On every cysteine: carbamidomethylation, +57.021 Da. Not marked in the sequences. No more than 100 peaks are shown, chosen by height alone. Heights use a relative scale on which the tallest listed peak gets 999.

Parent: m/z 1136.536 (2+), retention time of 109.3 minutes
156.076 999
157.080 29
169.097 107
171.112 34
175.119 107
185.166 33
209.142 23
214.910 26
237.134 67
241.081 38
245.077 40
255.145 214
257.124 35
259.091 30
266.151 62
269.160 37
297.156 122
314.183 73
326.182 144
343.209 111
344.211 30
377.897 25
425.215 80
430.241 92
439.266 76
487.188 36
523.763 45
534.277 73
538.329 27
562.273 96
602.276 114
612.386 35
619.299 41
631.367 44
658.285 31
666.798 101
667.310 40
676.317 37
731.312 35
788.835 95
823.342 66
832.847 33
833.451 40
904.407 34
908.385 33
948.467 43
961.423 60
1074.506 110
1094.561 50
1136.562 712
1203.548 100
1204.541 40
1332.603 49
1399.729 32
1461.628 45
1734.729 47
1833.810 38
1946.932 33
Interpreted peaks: y1 = 156.076; y1 M+1 = 157.080; b2 = 169.097; int GL = 171.112; y2-H2O = 237.134; int EE-H2O = 241.081; int ED = 245.077; y2 = 255.145; int QQ = 257.124; int EE = 259.091; a3 = 269.160; b3 = 297.156; y3 = 326.182; b4 = 425.215; y4 = 439.266; a5 = 534.277; y5 = 538.329; b5 = 562.273; b14^2 = 602.276; b6 = 619.299; b15-NH3^2 = 658.285; b15^2 = 666.798; b7 = 676.317; b16^2 = 731.312; b17^2 = 788.835; b18-H2O^2 = 823.342; b11 = 904.407; b12 = 961.423; b13 = 1074.506; b14 = 1203.548; b14 M+1 = 1204.541; b15 = 1332.603; b16 = 1461.628; b19 = 1734.729; b20 = 1833.810
Match: PAQQHGGGGGGGLEEEDSAVLAVH
Chance of being right: 99%
Modified residues: none
Formula: C94H146N30O36
Calculated mass: 2271.0516 Da
Cleavages seen: 18 of 23
Taxon: Chlamydomonas reinhardtii
Peptide ends: one end was not made by the enzyme
Residues whose order the peaks leave open: P1-A2, S18-A19

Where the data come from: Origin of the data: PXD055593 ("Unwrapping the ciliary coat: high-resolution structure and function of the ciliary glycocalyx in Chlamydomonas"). The sample derives from Chlamydomonas reinhardtii. The protease here was trypsin. Spectra were acquired by HCD fragmentation; the instrument was Q Exactive HF.